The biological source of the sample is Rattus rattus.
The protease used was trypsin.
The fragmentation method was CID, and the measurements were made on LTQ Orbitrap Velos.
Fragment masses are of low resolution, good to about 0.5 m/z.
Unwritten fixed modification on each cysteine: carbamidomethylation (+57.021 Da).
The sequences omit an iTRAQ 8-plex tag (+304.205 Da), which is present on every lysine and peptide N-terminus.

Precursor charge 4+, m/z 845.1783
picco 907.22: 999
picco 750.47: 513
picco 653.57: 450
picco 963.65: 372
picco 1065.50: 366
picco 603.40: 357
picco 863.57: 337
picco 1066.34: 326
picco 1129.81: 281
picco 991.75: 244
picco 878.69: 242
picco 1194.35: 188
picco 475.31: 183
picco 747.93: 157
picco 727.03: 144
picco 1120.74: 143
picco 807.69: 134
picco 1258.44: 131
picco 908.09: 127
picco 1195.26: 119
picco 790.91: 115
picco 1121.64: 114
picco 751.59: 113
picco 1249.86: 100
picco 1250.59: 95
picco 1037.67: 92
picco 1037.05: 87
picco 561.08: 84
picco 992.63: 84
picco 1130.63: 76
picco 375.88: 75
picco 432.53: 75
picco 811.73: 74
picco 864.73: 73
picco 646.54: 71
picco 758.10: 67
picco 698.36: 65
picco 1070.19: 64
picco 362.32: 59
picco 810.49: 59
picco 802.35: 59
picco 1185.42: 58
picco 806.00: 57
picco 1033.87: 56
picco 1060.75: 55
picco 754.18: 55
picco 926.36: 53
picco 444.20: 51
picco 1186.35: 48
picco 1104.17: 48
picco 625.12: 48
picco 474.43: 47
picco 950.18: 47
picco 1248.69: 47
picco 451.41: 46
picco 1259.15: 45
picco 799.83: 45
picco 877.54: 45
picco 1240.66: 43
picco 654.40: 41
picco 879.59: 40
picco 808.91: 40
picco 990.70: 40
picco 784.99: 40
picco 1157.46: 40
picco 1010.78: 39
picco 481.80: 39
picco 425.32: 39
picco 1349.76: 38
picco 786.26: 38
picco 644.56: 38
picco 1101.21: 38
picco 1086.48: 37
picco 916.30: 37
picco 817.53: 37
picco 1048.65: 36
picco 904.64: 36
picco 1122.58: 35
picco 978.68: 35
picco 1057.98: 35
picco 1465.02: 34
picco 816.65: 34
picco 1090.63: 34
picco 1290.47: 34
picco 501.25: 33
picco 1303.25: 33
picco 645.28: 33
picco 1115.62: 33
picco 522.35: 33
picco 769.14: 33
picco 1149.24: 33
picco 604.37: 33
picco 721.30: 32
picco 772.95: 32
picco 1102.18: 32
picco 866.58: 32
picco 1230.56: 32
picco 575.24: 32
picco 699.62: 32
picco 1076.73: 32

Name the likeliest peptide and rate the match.
GIQFLQEQGM[Oxidation]LGAAVEDIAQFLHQEER
Assignment confidence: almost certain

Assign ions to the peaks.
698.36  y5+
1086.48  y8+
807.69  y13++
878.69  y15++
907.22  y16++
963.65  y17++
1037.05  y18++
1065.50  y19++
1129.81  y20++
1194.35  y21++
1258.44  y22++
362.32  b1+
475.31  b2+
603.40  b3+
750.47  b4+
863.57  b5+
991.75  b6+
561.08  b7++
1248.69  b8+
653.57  b9++
727.03  b10++
1120.74  b7+ or y20-H2O++
604.37  b3+ isotope
751.59  b4+ isotope
864.73  b5+ isotope
992.63  b6+ isotope

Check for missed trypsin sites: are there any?
No site was missed.

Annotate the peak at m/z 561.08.
It is b7++ at m/z 561.08: the first 7 residues (GIQFLQE), charge 2+.